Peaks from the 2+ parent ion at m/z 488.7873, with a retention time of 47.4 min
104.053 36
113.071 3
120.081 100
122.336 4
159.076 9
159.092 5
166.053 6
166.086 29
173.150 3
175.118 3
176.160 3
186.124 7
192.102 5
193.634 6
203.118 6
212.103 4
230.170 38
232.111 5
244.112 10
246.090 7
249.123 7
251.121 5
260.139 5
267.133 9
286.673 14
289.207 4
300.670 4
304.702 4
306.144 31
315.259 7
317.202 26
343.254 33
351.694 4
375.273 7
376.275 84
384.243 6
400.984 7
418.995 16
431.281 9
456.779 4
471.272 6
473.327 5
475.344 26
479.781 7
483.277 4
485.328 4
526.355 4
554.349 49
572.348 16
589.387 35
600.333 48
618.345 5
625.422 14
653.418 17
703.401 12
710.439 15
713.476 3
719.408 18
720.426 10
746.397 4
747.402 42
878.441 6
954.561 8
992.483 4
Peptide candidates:
- (+229.16)-LPNVGTF - fairly confident
Intensity explained: 38%; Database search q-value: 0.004; From protein: HU family DNA-binding protein (DQK91_13840, A0A6P1ZEN4); Protein positions: 48-54; Protein's organism: Oceanidesulfovibrio marinus; Specificity: one end was not made by the enzyme; Order not fixed by the main ion series: P2-N3
Interpreted peaks:
166.086	y1+ +F
267.133	y2+ +T
343.254	b1+ +(+229.16)-L
554.349	b3+ +PN
653.418	b4+ +V
710.439	b5+ +G
249.123	y2-H2O+
306.144	y3-H2O+
315.259	a1+
526.355	a3+
625.422	a4+
479.781	prec-H2O++
120.081	imm F
230.170	tag ion

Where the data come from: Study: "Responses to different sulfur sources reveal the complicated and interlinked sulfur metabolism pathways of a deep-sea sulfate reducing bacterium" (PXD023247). The analysed material came from Oceanidesulfovibrio marinus. Experimental condition: run type: fraction series; strain: CS1; material: cells. Proteolytic enzyme: trypsin. The measurements used Q Exactive Plus as the mass spectrometer and HCD for fragmentation.